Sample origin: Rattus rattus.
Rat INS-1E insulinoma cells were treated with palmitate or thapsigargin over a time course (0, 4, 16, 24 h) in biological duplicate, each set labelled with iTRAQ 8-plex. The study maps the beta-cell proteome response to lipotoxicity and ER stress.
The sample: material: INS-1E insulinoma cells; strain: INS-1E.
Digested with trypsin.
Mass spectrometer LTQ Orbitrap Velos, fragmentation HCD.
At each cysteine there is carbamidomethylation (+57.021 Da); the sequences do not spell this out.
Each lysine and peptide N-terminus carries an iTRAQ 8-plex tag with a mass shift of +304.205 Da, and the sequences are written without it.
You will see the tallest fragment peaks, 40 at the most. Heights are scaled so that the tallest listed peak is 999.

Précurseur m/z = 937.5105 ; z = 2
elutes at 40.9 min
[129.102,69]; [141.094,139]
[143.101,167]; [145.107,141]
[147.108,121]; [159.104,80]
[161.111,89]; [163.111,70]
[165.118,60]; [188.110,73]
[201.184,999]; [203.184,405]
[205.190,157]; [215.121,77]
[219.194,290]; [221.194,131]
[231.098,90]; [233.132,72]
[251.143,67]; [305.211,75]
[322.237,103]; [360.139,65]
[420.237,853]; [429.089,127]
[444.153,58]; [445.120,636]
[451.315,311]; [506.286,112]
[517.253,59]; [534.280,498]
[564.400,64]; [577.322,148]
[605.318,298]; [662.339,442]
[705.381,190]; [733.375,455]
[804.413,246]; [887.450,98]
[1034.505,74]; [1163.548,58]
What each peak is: 451.315 = y1, 564.400 = y2, 420.237 = b1, 534.280 = b2, 605.318 = b3, 662.339 = b4, 733.375 = b5, 804.413 = b6, 1034.505 = b8, 1163.548 = b9, 517.253 = b2-NH3, 887.450 = b7-H2O, 506.286 = a2, 577.322 = a3, 705.381 = a5, 231.098 = int(TE), 360.139 = int(TEE), 305.211 = whole tag
Match: DNAGAATEEFIK (confidence 99%)
PTMs: only the fixed ones
Molecular formula: C68[13C]14H132N20[15N]2O27
Calculated monoisotopic mass: 1873.0043 Da
Precursor error: +1.2 ppm
Intensity explained: 50%
Backbone bonds with an ion: 10 of 11
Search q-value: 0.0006
Source protein: Fructose-bisphosphate aldolase C (Aldoc, P09117)
Measured neutral mass: 1873.006 Da
Residues the ladder does not order: T7-E8